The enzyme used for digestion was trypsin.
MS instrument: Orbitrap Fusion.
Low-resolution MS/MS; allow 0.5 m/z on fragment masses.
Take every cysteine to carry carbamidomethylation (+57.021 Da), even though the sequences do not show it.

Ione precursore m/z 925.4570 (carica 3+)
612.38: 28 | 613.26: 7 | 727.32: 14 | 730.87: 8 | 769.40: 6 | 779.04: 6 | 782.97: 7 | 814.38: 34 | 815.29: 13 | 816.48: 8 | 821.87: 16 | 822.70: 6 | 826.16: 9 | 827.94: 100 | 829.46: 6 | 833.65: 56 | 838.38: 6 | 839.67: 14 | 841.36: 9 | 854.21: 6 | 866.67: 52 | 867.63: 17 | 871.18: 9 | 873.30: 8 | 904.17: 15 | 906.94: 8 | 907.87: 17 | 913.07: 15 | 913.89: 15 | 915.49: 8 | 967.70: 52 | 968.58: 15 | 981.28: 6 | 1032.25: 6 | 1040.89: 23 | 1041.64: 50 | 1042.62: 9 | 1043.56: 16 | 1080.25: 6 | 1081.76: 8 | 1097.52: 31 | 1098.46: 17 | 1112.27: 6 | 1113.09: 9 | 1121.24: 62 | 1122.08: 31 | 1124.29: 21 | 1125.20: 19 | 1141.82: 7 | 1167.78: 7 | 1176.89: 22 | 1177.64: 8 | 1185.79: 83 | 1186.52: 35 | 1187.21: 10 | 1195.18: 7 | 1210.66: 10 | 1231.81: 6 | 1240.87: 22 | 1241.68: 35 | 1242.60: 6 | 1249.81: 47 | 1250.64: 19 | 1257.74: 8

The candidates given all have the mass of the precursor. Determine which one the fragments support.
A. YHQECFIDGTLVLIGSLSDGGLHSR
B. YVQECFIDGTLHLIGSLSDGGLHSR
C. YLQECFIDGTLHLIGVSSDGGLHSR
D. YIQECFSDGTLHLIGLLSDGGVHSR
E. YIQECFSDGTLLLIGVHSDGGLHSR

D
b and y ions matched in the spectrum: 2 for A, 2 for B, 8 for C, 20 for D and 11 for E.

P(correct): 99%
Fragment assignments:
612.38	y6
613.26	y6 13C
727.32	y7
730.87	y14^2+
782.97	b13^2+
814.38	y8
815.29	y8 13C
833.65	y23^3+
839.67	b14^2+
841.36	b6
866.67	y17^2+
967.70	y19^2+
981.28	b17^2+
1043.56	b8
1097.52	y11
1098.46	y11 13C
1121.24	y21^2+
1185.79	y22^2+
1210.66	y12
1249.81	y23^2+